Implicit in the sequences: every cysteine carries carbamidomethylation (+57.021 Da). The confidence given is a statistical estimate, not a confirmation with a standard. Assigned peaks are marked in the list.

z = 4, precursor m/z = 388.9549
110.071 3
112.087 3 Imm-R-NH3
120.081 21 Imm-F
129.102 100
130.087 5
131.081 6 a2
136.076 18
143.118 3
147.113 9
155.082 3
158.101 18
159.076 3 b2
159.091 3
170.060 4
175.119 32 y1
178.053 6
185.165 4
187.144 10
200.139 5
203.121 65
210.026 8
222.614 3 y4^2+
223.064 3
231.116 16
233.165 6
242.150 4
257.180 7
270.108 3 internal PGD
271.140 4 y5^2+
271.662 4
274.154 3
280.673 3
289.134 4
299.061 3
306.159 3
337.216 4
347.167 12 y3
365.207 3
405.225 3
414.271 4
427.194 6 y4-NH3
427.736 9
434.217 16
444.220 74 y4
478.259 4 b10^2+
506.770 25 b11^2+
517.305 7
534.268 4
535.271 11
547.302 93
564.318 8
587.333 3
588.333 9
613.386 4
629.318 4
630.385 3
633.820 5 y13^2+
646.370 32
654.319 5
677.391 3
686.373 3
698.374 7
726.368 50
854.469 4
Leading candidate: SAKPGGRPFGGPPGDR
Probability correct: 0.90
Alternative assignments: nothing close
Modified residues: none | Formula: C67H105N23O20 | Calculated mass: 1551.7906 Da | Precursor mass error: -0.1 ppm | Share of listed intensity explained: 25% | Precursor neutral mass: 1551.790 Da

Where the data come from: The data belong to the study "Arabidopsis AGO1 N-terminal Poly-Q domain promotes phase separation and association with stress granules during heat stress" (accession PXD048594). The biological material was derived from Arabidopsis thaliana. Sample details: material: seedlings, GFP immunoprecipitate. The proteins were cleaved with trypsin. MS instrument: Q Exactive Plus.